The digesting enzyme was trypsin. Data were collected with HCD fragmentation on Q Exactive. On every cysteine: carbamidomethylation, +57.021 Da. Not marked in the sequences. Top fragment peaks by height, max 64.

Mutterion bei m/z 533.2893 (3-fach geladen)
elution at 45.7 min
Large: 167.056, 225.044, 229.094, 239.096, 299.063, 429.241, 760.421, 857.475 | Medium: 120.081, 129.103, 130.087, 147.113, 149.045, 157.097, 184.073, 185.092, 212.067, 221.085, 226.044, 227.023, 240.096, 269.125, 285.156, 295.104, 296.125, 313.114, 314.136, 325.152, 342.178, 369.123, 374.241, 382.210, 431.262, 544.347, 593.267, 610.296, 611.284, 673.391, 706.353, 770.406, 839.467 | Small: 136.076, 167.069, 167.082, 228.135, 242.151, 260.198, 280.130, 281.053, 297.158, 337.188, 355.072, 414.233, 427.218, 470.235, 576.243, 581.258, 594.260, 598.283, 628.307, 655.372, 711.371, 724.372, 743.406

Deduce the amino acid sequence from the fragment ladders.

Precursor m/z = 533.2893, charge = 3+, neutral mass = 1596.846 Da.

The y-ion series, read from the C-terminus, with a start of 19.018 (water plus a proton):
y1 147.113: +128.095 = K
y2 260.198: +113.085 = L/I
y3 374.241: +114.043 = N
y4 431.262: +57.021 = G
y5 544.347: +113.085 = L/I
y6 673.391: +129.044 = E
y7 760.421: +87.030 = S
y8 857.475: +97.054 = P
Whole peptide (MH+) minus the last y ion: 740.38 = an open gap

Take a proton (1.007) as the start and read the b series from the N-terminus:
b2 229.094: +228.087 = perhaps M + P, or N + N (order unknown)
b3 342.178: +113.084 = L/I
b4 470.235: +128.057 = Q
b6 628.307: +158.072 = perhaps A + S, or G + T (order unknown)

From b 628.307, y 857.475 and the neutral mass: 113.08 = L/I

That gives <228.087>LQ<158.072>LPSELGNLK; these steps do not settle the rest. Mass does not tell L from I, so L stands for either.

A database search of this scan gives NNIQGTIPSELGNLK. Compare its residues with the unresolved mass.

NN weighs 228.086, for the gap of 228.087.
GT weighs 158.069, for the gap of 158.072.
Peptide mass: 1596.847 Da (calculated).

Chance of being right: 99%
Fragment assignments:
m/z 147.113: y1+
m/z 260.198: y2+
m/z 374.241: y3+
m/z 431.262: y4+
m/z 544.347: y5+
m/z 673.391: y6+
m/z 760.421: y7+
m/z 857.475: y8+
m/z 429.241: y8++
m/z 229.094: b2+
m/z 342.178: b3+
m/z 470.235: b4+
m/z 628.307: b6+
m/z 129.103: y1-H2O+
m/z 130.087: y1-NH3+
m/z 414.233: y4-NH3+
m/z 839.467: y8-H2O+
m/z 212.067: b2-NH3+
m/z 325.152: b3-NH3+
m/z 610.296: b6-H2O+
m/z 611.284: b6-NH3+
m/z 285.156: LGN internal
m/z 296.125: PSE-H2O internal
m/z 314.136: PSE internal
m/z 427.218: IPSE internal
m/z 598.283: PSELGN internal